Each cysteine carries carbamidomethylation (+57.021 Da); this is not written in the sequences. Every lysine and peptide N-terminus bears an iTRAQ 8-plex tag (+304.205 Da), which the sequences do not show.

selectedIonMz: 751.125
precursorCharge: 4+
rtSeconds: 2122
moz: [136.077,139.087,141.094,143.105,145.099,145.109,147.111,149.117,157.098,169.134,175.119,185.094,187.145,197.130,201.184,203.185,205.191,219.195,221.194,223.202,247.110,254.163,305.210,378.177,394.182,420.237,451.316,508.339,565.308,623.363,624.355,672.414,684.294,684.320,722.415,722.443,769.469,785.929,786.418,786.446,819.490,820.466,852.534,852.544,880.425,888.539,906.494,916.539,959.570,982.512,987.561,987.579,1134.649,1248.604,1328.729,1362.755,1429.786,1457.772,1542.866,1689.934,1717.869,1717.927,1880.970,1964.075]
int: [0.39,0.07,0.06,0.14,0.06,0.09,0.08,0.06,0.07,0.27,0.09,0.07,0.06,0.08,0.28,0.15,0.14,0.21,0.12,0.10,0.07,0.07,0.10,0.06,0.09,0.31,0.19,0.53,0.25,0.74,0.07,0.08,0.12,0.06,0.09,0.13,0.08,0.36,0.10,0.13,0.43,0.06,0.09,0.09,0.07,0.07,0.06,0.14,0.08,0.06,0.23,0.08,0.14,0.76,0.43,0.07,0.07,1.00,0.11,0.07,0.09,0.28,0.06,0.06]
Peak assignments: y1 +R at 175.12, y5 at 565.31, y8 +AED at 880.43, y11 +PRD at 1248.60, b4 at 672.41, b5 +P at 769.47, b6 +F at 916.54, b7 +A at 987.56, b8 +F at 1134.65, b10 +VE at 1362.76, y3-NH3 at 378.18, a6 at 888.54, internal PRDAED at 684.29, Imm-Y at 136.08
Candidates, best first:
* RGGPPFAFVEFEDPRDAEDAVYGR: probable
Elemental formula: C128[13C]7H197N36[15N]O41 | Theoretical neutral mass: 3000.4673 Da | Cleavages seen: 10 of 23 | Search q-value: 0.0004 | Order taken from the database: R1-P4, V9-E10, F11-D13, P14-D16, A17-D19, A20-G23

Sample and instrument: Sample: Felis catus. Experimental condition: time: 7 days post-infection. The enzyme used for digestion was trypsin. The measurements were made on TripleTOF 5600.